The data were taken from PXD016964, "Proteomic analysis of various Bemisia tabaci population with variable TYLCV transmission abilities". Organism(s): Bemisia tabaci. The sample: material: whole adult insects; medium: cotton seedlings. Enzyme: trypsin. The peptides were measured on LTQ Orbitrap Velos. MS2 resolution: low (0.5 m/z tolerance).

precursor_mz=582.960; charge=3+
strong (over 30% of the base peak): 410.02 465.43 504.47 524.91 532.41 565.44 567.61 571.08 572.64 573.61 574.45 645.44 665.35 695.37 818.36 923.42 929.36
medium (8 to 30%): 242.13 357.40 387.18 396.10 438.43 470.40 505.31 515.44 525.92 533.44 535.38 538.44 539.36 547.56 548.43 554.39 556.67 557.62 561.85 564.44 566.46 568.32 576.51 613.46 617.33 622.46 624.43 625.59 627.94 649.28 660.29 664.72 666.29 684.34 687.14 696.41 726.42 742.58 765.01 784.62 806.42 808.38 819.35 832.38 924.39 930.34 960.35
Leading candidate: RC[Methylthio]ILQGTPSQIEEAR (confidence 99%)
Modified residues: methylthio (MMTS) blocking on C2 | Molecular formula: C71H123N23O24S2 | Matched intensity: 25% | Bond coverage: 8 of 14 | Neutral mass: 1745.858 Da
Annotation:
410.02	b7++
465.43	y8++
504.47	y4
505.31	y4 13C
532.41	b4
617.33	y5
622.46	b11++
660.29	b5
664.72	y12++
687.14	b12++
818.36	b7
819.35	b7 13C
832.38	y7
929.36	y8
930.34	y8 13C